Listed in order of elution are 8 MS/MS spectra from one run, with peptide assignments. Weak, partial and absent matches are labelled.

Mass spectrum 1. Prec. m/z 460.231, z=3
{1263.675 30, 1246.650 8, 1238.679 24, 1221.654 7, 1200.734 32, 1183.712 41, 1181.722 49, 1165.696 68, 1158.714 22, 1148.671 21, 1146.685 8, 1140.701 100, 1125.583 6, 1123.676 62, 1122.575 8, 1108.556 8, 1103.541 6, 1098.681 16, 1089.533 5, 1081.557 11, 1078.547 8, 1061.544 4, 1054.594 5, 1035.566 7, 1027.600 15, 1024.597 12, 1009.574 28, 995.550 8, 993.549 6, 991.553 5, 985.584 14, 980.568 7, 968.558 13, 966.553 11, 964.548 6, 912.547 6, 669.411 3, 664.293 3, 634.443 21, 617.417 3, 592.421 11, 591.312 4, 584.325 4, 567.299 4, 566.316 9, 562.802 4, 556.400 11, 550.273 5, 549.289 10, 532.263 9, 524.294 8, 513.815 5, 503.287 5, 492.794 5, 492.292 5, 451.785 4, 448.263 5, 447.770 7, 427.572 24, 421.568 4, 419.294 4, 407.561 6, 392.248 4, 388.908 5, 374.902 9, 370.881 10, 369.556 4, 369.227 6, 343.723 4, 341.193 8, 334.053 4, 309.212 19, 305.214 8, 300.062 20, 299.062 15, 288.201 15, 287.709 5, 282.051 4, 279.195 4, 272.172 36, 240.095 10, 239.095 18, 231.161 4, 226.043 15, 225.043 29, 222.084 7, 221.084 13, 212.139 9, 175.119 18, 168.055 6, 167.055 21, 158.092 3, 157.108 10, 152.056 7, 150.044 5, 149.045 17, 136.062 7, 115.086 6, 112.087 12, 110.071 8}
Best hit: [TMTpro]-RRPS[Phospho]RS[Phospho]R
Confidence: long shot, 25%
Fragment matches:
  175.119 y1
  231.161 b1++
  617.417 b2
  309.212 b2++
  157.108 y1-H2O
  158.092 y1-NH3
  664.293 y5-H3PO4
  392.248 b4-H3PO4++
  427.572 prec-H3PO4+++
  112.087 immonium R-NH3
  305.214 cleaved tag

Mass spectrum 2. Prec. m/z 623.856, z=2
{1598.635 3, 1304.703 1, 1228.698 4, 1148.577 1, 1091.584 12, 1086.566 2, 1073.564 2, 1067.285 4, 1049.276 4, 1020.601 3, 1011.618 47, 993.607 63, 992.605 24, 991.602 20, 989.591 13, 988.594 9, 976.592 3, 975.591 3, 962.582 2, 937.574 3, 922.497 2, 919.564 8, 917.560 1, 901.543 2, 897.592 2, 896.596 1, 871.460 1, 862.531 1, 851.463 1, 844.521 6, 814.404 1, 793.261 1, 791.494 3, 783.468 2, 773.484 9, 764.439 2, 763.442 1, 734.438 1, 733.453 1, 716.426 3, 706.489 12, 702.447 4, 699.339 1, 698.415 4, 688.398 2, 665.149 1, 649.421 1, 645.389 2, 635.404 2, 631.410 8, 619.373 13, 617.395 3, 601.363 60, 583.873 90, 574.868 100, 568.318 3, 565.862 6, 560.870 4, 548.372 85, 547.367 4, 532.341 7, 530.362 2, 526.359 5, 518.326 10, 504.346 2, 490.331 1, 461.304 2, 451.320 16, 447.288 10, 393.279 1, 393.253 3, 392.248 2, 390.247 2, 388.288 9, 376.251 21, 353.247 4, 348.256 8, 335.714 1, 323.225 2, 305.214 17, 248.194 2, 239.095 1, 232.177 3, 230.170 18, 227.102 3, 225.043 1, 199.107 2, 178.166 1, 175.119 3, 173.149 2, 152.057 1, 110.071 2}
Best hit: no confident match

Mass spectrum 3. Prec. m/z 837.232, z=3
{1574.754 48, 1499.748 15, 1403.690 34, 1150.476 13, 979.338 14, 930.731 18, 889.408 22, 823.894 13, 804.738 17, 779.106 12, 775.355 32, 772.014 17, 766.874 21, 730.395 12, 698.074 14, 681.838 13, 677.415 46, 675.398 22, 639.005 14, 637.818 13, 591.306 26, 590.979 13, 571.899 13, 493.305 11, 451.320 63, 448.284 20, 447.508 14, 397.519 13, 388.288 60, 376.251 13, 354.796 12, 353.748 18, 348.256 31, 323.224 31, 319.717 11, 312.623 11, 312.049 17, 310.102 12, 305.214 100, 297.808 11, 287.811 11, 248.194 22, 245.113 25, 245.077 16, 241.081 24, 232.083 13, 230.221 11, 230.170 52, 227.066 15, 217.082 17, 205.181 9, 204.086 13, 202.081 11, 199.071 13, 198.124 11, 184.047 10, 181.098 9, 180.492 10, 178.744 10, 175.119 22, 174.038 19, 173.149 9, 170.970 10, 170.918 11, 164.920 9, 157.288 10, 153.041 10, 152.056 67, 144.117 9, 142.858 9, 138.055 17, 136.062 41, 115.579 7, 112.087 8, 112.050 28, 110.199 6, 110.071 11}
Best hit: not identified

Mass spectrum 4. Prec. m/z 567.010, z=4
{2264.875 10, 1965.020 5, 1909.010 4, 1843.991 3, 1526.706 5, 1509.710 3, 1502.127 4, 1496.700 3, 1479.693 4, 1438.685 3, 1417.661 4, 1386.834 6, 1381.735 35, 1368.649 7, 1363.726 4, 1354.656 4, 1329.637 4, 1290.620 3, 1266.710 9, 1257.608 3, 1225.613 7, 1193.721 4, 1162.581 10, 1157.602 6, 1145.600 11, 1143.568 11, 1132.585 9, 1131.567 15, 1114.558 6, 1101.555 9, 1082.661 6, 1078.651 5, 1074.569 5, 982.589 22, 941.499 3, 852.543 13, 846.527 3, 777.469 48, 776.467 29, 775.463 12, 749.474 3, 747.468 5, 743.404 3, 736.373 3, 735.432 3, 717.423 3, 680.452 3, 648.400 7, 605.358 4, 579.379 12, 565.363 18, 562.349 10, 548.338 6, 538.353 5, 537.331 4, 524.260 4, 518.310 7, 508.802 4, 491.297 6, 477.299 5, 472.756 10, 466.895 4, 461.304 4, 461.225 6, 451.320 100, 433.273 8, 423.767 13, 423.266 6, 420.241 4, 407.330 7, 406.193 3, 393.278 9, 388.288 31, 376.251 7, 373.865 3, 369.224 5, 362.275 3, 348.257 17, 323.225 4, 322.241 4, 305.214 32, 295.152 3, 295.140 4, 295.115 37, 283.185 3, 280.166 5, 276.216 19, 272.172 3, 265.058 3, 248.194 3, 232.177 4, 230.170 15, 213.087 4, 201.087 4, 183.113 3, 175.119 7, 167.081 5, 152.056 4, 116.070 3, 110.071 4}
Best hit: unknown

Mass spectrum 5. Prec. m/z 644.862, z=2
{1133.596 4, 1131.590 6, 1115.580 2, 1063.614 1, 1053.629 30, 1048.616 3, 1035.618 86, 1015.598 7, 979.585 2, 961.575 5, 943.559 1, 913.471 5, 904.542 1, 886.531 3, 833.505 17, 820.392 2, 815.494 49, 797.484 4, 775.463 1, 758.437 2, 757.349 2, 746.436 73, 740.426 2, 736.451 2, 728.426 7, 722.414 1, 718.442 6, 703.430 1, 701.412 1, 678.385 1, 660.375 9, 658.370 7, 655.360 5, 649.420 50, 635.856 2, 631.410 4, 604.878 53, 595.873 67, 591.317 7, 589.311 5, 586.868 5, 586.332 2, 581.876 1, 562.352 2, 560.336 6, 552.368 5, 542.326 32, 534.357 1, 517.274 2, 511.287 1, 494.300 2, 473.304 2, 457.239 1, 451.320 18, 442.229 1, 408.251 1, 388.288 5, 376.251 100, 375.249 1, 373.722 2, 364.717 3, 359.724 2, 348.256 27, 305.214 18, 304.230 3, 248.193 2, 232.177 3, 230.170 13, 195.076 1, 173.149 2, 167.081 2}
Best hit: no confident match

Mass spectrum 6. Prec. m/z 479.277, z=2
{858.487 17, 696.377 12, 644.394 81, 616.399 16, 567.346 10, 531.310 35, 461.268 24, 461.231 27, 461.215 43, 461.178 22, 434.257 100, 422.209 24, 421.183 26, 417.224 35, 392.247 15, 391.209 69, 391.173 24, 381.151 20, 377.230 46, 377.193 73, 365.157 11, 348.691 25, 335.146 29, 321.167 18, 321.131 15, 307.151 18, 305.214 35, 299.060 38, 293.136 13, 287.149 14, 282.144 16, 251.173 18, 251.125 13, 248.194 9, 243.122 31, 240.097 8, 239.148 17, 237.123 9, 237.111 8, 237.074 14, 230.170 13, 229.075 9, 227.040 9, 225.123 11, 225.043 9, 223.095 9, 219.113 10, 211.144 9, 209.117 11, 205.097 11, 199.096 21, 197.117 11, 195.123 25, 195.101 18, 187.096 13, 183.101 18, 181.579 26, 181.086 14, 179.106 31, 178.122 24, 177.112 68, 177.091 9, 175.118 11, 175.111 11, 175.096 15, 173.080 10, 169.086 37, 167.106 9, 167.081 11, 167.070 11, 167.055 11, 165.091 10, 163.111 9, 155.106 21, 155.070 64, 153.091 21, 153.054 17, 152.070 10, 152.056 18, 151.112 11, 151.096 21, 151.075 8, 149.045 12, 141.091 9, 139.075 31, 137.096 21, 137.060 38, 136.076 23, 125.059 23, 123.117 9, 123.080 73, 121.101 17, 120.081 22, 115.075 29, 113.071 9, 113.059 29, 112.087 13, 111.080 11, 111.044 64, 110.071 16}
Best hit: unassigned

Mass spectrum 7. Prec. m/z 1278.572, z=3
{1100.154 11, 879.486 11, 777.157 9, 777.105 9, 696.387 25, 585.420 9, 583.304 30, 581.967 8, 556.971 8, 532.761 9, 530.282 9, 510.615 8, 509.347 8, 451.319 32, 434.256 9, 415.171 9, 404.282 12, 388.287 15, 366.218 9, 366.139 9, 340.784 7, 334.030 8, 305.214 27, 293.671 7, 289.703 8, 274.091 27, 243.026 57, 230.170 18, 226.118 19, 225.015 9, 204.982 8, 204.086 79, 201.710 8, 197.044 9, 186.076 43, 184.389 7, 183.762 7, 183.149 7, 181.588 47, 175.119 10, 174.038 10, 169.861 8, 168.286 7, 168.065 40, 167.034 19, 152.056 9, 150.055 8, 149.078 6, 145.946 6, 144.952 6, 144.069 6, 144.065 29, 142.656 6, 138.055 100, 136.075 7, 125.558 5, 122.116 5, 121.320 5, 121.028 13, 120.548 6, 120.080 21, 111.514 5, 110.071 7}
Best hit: not identified

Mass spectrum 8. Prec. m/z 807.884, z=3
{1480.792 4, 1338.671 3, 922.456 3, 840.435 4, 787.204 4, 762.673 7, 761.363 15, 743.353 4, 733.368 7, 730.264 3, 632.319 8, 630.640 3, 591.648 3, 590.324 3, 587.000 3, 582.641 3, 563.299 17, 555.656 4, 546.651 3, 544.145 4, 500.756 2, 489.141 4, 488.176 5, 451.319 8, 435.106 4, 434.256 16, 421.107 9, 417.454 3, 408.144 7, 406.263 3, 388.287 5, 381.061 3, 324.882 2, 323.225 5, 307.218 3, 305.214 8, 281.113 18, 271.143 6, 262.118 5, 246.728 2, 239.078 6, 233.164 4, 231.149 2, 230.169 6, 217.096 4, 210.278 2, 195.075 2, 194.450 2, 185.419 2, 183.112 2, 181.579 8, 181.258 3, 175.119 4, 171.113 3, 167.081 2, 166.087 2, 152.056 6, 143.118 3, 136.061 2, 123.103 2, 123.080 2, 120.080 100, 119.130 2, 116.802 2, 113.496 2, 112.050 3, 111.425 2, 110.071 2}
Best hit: none found

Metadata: The sample comes from Mus musculus. Sample details: material: chondrocytes; extract: phosphopeptide enriched (Fe-NTA); fraction: 10. Protein digestion was performed with trypsin. Spectrometer: Orbitrap Fusion Lumos.